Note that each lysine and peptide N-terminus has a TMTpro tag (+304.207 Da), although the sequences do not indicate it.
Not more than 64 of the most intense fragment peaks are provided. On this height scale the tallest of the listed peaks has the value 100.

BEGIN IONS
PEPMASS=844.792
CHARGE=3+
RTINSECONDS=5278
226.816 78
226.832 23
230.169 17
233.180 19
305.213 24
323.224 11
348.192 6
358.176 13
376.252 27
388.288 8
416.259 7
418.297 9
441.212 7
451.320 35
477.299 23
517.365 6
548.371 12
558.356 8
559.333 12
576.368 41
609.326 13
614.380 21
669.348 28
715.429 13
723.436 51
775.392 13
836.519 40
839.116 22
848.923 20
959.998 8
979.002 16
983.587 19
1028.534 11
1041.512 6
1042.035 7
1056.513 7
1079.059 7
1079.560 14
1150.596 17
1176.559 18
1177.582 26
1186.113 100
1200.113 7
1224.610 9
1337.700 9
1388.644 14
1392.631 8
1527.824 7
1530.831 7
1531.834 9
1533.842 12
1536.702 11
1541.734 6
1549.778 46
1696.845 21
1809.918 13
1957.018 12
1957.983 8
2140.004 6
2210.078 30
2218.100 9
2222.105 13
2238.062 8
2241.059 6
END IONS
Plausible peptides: no confident match

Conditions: Enzymatic digestion was performed using trypsin. Which instrument? Orbitrap Fusion Lumos.